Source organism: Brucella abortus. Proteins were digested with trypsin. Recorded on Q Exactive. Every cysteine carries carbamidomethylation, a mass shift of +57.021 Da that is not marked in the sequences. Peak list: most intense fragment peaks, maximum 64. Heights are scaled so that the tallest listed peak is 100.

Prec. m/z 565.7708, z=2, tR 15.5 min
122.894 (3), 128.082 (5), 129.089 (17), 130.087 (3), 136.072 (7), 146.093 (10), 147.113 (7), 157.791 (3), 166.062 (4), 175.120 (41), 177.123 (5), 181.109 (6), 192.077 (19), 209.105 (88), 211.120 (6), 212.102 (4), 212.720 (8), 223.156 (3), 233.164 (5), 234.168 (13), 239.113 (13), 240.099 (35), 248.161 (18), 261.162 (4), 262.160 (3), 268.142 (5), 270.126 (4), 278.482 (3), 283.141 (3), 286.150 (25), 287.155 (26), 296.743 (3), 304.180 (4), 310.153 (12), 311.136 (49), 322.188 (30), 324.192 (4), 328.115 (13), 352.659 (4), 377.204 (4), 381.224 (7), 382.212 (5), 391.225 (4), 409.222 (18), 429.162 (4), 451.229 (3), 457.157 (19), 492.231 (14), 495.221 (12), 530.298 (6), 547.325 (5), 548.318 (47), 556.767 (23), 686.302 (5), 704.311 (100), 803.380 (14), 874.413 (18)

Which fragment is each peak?
704.311 [y6]; 311.136 [b3-NH3]; 240.099 [b2-NH3]; 556.767 [parent-H2O++]; 457.157 [internal-PDDE]; 874.413 [y8]; 248.161 [y2]; 409.222 [b4-H2O]; 492.231 [y4]; 803.380 [y7]; 328.115 [internal-PDD]; 239.113 [b2-H2O]; 310.153 [b3-H2O]; 147.113 [y1]; 686.302 [y6-H2O]; 352.659 [y6++]; 377.204 [y3]; 130.087 [y1-NH3]

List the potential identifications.
QQAVPDDETK, firm, 99%

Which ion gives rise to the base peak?
Ion y6 is the peak at m/z 704.311: the last 6 residues (PDDETK), charge 1+.

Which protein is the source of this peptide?
Cell envelope integrity protein EipB (eipB, Q2YRJ0), residues 196 to 205.

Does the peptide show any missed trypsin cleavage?
None.